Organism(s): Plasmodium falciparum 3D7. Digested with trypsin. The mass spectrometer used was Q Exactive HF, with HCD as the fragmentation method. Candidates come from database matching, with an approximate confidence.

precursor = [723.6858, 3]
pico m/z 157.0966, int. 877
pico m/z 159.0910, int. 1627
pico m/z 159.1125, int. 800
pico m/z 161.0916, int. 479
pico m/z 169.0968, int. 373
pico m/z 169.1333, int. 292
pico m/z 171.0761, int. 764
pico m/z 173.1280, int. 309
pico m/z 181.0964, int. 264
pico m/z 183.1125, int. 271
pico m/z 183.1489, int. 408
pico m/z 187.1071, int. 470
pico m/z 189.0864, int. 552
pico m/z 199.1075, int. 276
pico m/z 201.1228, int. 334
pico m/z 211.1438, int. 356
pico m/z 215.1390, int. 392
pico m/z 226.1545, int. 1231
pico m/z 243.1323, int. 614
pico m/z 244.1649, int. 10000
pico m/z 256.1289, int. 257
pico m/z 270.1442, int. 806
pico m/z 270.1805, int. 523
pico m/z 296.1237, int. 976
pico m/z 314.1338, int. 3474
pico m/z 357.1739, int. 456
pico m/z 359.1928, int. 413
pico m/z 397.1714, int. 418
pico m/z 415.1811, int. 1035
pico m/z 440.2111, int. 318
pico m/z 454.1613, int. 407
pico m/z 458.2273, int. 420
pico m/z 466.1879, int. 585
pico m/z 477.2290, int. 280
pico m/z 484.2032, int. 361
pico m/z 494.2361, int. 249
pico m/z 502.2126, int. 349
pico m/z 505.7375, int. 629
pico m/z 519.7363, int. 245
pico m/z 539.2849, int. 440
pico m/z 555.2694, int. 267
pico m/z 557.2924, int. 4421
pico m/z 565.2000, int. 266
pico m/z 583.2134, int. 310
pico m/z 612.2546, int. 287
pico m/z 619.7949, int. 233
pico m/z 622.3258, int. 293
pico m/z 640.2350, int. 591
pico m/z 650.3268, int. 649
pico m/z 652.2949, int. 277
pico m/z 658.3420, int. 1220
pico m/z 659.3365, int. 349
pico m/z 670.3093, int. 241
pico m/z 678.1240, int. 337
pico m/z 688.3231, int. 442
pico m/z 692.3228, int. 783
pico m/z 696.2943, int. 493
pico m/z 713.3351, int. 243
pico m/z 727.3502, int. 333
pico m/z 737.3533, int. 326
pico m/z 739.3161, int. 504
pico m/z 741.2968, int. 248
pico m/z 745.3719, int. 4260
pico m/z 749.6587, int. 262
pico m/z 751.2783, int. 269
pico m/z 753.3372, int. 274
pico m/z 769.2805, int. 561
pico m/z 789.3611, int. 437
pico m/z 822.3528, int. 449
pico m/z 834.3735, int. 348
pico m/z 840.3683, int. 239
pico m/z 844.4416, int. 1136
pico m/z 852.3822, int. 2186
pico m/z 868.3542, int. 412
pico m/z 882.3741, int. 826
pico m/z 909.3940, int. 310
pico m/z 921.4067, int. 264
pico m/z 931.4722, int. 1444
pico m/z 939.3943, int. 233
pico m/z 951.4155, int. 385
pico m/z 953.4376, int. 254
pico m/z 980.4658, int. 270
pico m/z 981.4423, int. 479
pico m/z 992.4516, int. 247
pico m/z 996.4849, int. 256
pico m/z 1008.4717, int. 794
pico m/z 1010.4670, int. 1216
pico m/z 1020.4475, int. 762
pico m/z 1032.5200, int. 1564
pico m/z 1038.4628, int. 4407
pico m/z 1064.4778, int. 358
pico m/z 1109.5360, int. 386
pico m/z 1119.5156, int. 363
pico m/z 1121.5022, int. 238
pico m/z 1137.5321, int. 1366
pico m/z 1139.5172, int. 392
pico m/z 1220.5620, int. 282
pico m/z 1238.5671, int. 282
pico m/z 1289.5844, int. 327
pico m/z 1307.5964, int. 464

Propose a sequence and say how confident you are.
GVLEGGHSDWVTSVSTPTDPK (very strong)

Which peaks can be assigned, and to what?
ion	m/z
y2	244.1649
y3	359.1928
y5	557.2924
y6	658.3420
y7	745.3719
y8	844.4416
y9	931.4722
y10	1032.5200
y12(2+)	659.3365
b2	157.0966
b3	270.1805
b7	650.3268
b8	737.3533
b9	852.3822
b10	1038.4628
b10(2+)	519.7363
b11	1137.5321
b12	1238.5671
b12(2+)	619.7949
y2-H2O	226.1545
y5-H2O	539.2849
y5-H2O(2+)	270.1442
b9-H2O	834.3735
b10-H2O	1020.4475
b11-H2O	1119.5156
b12-H2O	1220.5620
b13-H2O	1307.5964
a7	622.3258
a10	1010.4670
a11	1109.5360
internal SV-CO	159.1125
internal TS-CO	161.0916
internal SV-H2O	169.0968
internal TS-H2O	171.0761
internal VT-CO	173.1280
internal TP-H2O	181.0964
internal VT-H2O	183.1125
internal SV	187.1071
internal TS	189.0864
internal TP	199.1075
internal VT	201.1228
internal LE-CO	215.1390
internal LE	243.1323
internal PTD-H2O	296.1237
internal PTD	314.1338
internal LEGG	357.1739
internal TPTD	415.1811
immonium W	159.0910

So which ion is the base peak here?
What appears at m/z 244.1649 is y2, namely the last 2 residues (PK), charge 1+.